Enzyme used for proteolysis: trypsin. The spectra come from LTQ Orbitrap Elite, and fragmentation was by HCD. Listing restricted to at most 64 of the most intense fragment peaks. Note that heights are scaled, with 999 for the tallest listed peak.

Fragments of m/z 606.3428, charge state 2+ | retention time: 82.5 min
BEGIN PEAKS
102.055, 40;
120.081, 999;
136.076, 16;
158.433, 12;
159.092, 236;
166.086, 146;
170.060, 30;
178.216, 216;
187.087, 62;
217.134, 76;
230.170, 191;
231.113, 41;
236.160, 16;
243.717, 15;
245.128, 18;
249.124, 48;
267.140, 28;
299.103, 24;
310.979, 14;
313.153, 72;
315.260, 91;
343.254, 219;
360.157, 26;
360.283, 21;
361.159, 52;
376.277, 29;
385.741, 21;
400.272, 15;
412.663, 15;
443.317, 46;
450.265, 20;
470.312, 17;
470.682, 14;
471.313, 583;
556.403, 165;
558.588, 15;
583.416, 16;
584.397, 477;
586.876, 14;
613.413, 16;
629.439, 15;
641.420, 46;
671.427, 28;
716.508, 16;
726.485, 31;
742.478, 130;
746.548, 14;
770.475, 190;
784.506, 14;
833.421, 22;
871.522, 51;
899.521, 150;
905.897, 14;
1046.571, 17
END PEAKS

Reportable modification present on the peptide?
Yes. To report: a TMT 6/10/11-plex tag on the N-terminus.

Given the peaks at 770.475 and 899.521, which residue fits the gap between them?
Observed 129.046, residue mass 129.043, matched to glutamate (E).

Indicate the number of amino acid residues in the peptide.
7 residues in total.

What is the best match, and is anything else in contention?
[TMT6plex]-IQLWEFF, probability 90%

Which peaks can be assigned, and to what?
102.055  immonium E
120.081  immonium F
159.092  immonium W
166.086  y1
230.170  tag ion
313.153  y2
315.260  a1
343.254  b1
443.317  a2
471.313  b2
556.403  a3
584.397  b3
742.478  a4
770.475  b4
871.522  a5
899.521  b5

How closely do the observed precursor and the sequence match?
By calculation the m/z is 606.3367, which means an error of +10.0 ppm.

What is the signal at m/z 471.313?
m/z 471.313 is labelled b2, which refers to the first 2 residues (IQ), charge 1+.